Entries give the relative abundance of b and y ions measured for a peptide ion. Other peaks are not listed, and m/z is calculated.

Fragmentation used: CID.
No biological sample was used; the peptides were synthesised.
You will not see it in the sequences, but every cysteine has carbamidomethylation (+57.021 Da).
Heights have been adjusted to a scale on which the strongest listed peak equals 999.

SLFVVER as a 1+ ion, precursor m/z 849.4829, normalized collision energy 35
348.192 [999] <b3> | 447.260 [699] <b4> | 546.329 [210] <b5> | 649.367 [200] <y5> | 403.230 [100] <y3> | 502.298 [90] <y4> | 675.371 [70] <b6> | 304.162 [60] <y2> | 762.451 [60] <y6>

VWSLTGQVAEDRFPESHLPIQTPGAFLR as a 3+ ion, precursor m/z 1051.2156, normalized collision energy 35
1027.010 [999] <b18^2> | 1099.626 [969] <y10> | 970.469 [350] <b17^2> | 983.536 [270] <y17^2> | 1283.164 [220] <y23^2> | 1141.090 [210] <y20^2> | 1433.746 [160] <y26^2> | 1190.624 [150] <y21^2> | 1333.688 [150] <y24^2> | 1132.079 [100] <b20^2>
660.383 [90] <y6> | 1489.743 [90] <b13> | 889.489 [70] <y8> | 1041.050 [70] <y18^2> | 1212.710 [70] <y11> | 1246.632 [70] <b22^2> | 718.904 [60] <y13^2> | 1196.108 [60] <b21^2> | 1390.230 [60] <y25^2> | 1254.653 [50] <y22^2>
761.430 [40] <y7> | 1002.573 [40] <y9> | 1105.571 [40] <y19^2> | 606.859 [30] <y11^2> | 831.952 [30] <y15^2> | 871.467 [30] <b8> | 901.939 [30] <b16^2> | 905.486 [30] <y16^2> | 942.504 [30] <b9> | 1186.574 [30] <b11>
1342.675 [30] <b12> | 1436.801 [30] <y13> | 1715.839 [30] <b15> | 550.317 [20] <y10^2> | 772.399 [20] <b7> | 858.423 [20] <b15^2> | 1075.537 [20] <b19^2> | 1323.669 [20] <b24^2> | 644.340 [10] <b6>

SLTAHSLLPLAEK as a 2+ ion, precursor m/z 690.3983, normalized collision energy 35
870.529 [999] <y8> | 557.329 [919] <y5> | 597.299 [759] <b6> | 504.298 [659] <y9^2> | 823.467 [549] <b8> | 1007.588 [519] <y9> | 590.340 [509] <y11^2> | 670.413 [410] <y6> | 783.497 [380] <y7> | 539.816 [310] <y10^2>
510.267 [250] <b5> | 460.764 [230] <b9^2> | 710.383 [200] <b7> | 1233.684 [180] <b12> | 1078.625 [170] <y10> | 617.346 [150] <b12^2> | 347.193 [140] <y3> | 1033.604 [120] <b10> | 1104.641 [120] <b11> | 373.208 [100] <b4>
460.277 [100] <y4> | 920.520 [100] <b9> | 276.155 [80] <y2> | 552.824 [80] <b11^2> | 302.171 [70] <b3> | 355.695 [70] <b7^2> | 517.306 [60] <b10^2> | 299.153 [30] <b6^2> | 201.123 [20] <b2> | 335.710 [20] <y6^2>
412.237 [20] <b8^2> | 435.768 [20] <y8^2> | 1179.673 [20] <y11>

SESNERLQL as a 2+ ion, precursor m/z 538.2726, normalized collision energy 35
472.725 [999] <b8^2> | 529.346 [769] <y4> | 859.463 [380] <y7> | 816.385 [180] <b7> | 217.082 [170] <b2> | 430.235 [90] <y7^2> | 703.301 [90] <b6> | 772.431 [80] <y6> | 260.160 [70] <y2> | 944.443 [60] <b8>
373.245 [50] <y3> | 658.388 [50] <y5> | 304.114 [40] <b3> | 408.696 [40] <b7^2> | 494.757 [20] <y8^2> | 547.199 [20] <b5>

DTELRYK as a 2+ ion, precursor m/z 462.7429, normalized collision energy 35
405.229 [999] <y6^2> | 579.361 [300] <y4> | 708.404 [260] <y5> | 346.124 [150] <b3> | 354.706 [110] <y5^2> | 778.373 [80] <b6> | 217.082 [70] <b2> | 615.310 [70] <b5> | 310.176 [60] <y2> | 147.113 [20] <y1>
290.184 [20] <y4^2> | 466.277 [10] <y3>

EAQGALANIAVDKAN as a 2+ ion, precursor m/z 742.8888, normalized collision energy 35
676.862 [999] <b14^2> | 641.325 [450] <b7> | 1038.558 [260] <b11> | 915.489 [200] <y9> | 617.325 [170] <y6> | 447.220 [150] <y4> | 868.452 [150] <b9> | 939.489 [150] <b10> | 844.452 [140] <y8> | 1028.573 [140] <y10>
546.288 [120] <y5> | 642.849 [120] <y13^2> | 1153.585 [110] <b12> | 570.288 [90] <b6> | 1156.632 [80] <y12> | 457.204 [60] <b5> | 678.367 [40] <y14^2> | 730.409 [40] <y7> | 1281.680 [40] <b13> | 329.146 [30] <b3>
332.193 [30] <y3> | 755.368 [30] <b8> | 1099.611 [20] <y11> | 458.248 [10] <y9^2>

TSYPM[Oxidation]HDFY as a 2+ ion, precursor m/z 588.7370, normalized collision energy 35
825.324 [999] <y6> | 494.697 [744] <y7^2> | 498.200 [705] <b8^2> | 988.387 [333] <y7> | 995.393 [333] <b8> | 848.324 [157] <b7> | 182.081 [118] <y1> | 329.150 [78] <y2> | 189.087 [59] <b2> | 352.150 [59] <b3>
413.165 [59] <y6^2> | 424.666 [59] <b7^2> | 538.213 [39] <y8^2> | 728.271 [39] <y5> | 733.297 [39] <b6> | 596.238 [20] <b5>

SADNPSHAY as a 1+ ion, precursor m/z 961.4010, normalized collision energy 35
780.327 [999] <b8> | 709.290 [380] <b7> | 688.305 [310] <y6> | 574.262 [270] <y5> | 390.177 [110] <y3> | 803.332 [70] <y7> | 477.209 [20] <y4> | 485.199 [10] <b5> | 874.369 [10] <y8>

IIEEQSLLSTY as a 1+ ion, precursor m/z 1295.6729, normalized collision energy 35
926.519 [999] <b8> | 813.435 [519] <b7> | 1114.599 [380] <b10> | 1013.551 [330] <b9> | 700.351 [190] <b6> | 683.361 [60] <y6> | 613.319 [50] <b5> | 485.261 [30] <b4> | 940.462 [30] <y8> | 596.329 [20] <y5>
811.420 [20] <y7> | 1069.505 [20] <y9> | 1182.589 [20] <y10>

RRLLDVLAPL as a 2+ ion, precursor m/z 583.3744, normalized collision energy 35
469.301 [999] <b8^2> | 327.706 [559] <b5^2> | 229.155 [450] <y2> | 433.782 [420] <b7^2> | 654.405 [370] <b5> | 937.594 [200] <b8> | 517.827 [170] <b9^2> | 300.192 [120] <y3> | 377.240 [120] <b6^2> | 512.344 [60] <y5>
539.378 [50] <b4> | 866.557 [50] <b7> | 313.210 [20] <b2> | 505.324 [20] <y9^2> | 753.473 [20] <b6> | 413.276 [10] <y4>

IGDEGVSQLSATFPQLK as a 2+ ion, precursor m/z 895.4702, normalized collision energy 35
1219.668 [999] <y11> | 485.308 [889] <y4> | 1004.578 [430] <y9> | 632.377 [370] <y5> | 733.424 [350] <y6> | 804.461 [340] <y7> | 1305.632 [340] <b13> | 1132.636 [240] <y10> | 1375.758 [170] <y13> | 786.363 [130] <b8>
1158.564 [130] <b12> | 986.479 [120] <b10> | 571.272 [100] <b6> | 1057.516 [100] <b11> | 1318.737 [100] <y12> | 1643.828 [90] <b16> | 752.904 [60] <y14^2> | 810.417 [60] <y15^2> | 415.182 [40] <b4> | 658.304 [40] <b7>
1530.743 [40] <b15> | 286.140 [30] <b3> | 472.204 [20] <b5> | 659.872 [20] <y12^2> | 688.383 [20] <y13^2> | 838.928 [20] <y16^2> | 899.447 [20] <b9> | 260.197 [10] <y2> | 566.822 [10] <y10^2> | 1504.801 [10] <y14>

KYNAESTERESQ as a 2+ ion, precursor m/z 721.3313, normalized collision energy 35
836.374 [999] <y7> | 1150.497 [929] <y10> | 1313.560 [839] <y11> | 648.295 [729] <y5> | 657.284 [609] <y11^2> | 604.781 [529] <b10^2> | 1036.454 [470] <y9> | 965.417 [410] <y8> | 606.288 [390] <b5> | 519.252 [280] <y4>
749.342 [220] <y6> | 923.411 [130] <b8> | 292.166 [120] <b2> | 693.320 [120] <b6> | 1295.586 [120] <b11> | 477.246 [90] <b4> | 540.259 [80] <b9^2> | 1208.554 [80] <b10> | 234.108 [60] <y2> | 1079.512 [50] <b9>
406.208 [30] <b3> | 462.209 [30] <b8^2> | 794.368 [30] <b7>